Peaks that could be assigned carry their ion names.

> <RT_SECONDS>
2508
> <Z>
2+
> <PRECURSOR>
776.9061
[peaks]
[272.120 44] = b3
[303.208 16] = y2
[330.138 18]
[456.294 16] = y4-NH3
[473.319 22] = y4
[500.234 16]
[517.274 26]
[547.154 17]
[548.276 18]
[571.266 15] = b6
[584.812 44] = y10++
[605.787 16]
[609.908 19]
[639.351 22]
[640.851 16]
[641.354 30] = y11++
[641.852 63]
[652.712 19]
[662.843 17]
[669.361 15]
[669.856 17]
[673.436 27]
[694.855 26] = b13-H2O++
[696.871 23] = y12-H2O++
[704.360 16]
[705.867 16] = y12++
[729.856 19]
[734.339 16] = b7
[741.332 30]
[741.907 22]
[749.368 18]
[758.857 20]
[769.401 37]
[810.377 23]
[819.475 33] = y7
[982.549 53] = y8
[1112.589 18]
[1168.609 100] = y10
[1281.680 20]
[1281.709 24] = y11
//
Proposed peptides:
1. AAELGEYFQAGLRK | 0.99
Modifications: none
Calculated mass: 1551.8045 Da
Explained intensity: 47%
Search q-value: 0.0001
From protein: ornithine aminotransferase (NEF87_004673, A0ABY6HXY3)
Position in protein: 330-343
Organism: Candidatus Lokiarchaeum

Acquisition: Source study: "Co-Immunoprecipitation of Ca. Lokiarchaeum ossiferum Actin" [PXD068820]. Sample source (organism): Candidatus Lokiarchaeum ossiferum. Sample details: material: formaldehyde-crosslinked cell lysate; treatment: anti-Lokiactin antibody pull-down; extract: immunoprecipitation, on-bead digest. The proteins underwent trypsin digestion. Recorded on timsTOF HT.